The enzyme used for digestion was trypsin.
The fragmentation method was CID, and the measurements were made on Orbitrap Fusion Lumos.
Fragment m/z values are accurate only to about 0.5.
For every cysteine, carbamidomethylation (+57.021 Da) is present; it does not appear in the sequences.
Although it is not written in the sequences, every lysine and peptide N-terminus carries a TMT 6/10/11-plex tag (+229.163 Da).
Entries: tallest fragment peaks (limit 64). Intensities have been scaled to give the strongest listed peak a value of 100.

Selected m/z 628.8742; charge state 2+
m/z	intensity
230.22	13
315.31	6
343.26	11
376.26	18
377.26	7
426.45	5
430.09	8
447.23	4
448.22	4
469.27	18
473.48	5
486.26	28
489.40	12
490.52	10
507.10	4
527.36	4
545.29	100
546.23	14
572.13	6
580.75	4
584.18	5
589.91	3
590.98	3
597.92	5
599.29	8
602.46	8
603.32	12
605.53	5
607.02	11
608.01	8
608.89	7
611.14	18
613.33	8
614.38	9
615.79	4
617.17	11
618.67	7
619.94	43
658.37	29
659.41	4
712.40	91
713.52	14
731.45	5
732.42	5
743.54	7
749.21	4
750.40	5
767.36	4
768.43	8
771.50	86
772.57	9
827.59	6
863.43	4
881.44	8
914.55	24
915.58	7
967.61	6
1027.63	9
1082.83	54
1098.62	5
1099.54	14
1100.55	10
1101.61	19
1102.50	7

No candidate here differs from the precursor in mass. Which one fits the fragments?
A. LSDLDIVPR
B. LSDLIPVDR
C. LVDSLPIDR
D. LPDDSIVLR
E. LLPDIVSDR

Answer: B (LSDLIPVDR). Matching b and y ions: 9 for A, 12 for B, 5 for C, 3 for D and 5 for E.

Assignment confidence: firm
Fragment annotation: 486.26 (y4), 599.29 (y5), 712.40 (y6), 827.59 (y7), 914.55 (y8), 343.26 (b1), 545.29 (b3), 658.37 (b4), 771.50 (b5), 967.61 (b7), 469.27 (y4-NH3), 527.36 (b3-H2O), 315.31 (a1), 743.54 (a5), 619.94 (precursor-H2O++), 546.23 (b3 isotope), 659.41 (b4 isotope), 713.52 (y6 isotope), 772.57 (b5 isotope), 915.58 (y8 isotope)